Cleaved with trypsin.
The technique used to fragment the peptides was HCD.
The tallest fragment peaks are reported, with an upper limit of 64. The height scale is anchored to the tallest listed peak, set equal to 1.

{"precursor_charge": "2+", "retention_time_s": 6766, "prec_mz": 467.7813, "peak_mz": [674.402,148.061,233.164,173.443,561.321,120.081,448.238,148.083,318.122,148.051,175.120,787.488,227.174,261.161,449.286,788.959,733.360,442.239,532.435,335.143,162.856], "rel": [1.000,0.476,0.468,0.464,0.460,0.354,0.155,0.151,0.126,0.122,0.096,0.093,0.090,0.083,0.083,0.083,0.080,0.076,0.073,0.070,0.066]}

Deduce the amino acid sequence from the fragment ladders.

A precursor at m/z 467.7813 with charge 2+ means a neutral mass of 933.548 Da.

y series | from C-terminus | start H2O + H+ (19.018):
y1 175.120: +156.102 = R
y3 448.238: +273.118 = a mass that would fit C(+57.02) + L/I, or S + W
y4 561.321: +113.083 = L/I
y5 674.402: +113.081 = L/I
y6 787.488: +113.086 = L/I
Delta mass, final y ion to intact peptide (MH+): 147.07 = F

The steps fix FLLL{273.118}R, where a mass stands for residues that they leave open. Leu and Ile weigh the same, so both are written L.

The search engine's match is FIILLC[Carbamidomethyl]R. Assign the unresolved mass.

273.118 Da is LC[Carbamidomethyl], whose residues add up to 273.115.
Whole peptide: calculated 933.547 Da, measured 933.548.

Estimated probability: 99%
Fragment assignments:
ion	m/z
y1	175.120
y3	448.238
y4	561.321
y5	674.402
y6	787.488
b2	261.161
y2-NH3	318.122
a2	233.164
imm(F)	120.081